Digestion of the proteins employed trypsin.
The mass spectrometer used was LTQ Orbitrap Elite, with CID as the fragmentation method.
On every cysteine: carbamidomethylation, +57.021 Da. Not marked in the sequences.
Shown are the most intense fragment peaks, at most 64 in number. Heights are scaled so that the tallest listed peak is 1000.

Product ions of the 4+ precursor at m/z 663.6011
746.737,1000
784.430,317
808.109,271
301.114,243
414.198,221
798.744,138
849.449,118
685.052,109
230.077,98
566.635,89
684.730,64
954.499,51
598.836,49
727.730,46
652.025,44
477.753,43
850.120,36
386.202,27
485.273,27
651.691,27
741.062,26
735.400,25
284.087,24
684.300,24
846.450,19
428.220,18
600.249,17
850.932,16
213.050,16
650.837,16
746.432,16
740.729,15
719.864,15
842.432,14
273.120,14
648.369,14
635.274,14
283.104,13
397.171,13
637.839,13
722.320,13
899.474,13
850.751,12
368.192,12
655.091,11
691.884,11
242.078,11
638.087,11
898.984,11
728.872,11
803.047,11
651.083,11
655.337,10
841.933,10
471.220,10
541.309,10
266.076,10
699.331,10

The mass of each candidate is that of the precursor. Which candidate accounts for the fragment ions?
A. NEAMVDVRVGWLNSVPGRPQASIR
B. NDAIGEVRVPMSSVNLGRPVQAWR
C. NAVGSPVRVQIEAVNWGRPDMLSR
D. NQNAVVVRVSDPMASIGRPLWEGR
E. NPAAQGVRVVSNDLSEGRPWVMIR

It is B, NDAIGEVRVPMSSVNLGRPVQAWR.

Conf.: 99%
Annotation: y20^3+ 746.74, y21^3+ 784.43, y22^3+ 808.11, b3 301.11, b4 414.20, y15^2+ 849.45, b2 230.08, y15^3+ 566.64, b9 954.50, y10^2+ 598.84, y19^3+ 727.73, y17^3+ iso1 652.03, b9^2+ 477.75, a4 386.20, y8^2+ 485.27, y17^3+ 651.69, b21^3+ iso1 741.06, y13^2+ 735.40, b3-17 284.09, y23^3+ 846.45, b8^2+ 428.22, b2-17 213.05, b21^3+ 740.73, b16^2+ iso1 842.43, a3 273.12, y11^2+ 648.37, b3-18 283.10, b4-17 397.17, y12^2+ 691.88, y16^2+ 898.98, b16^2+ 841.93, b5 471.22, b7 699.33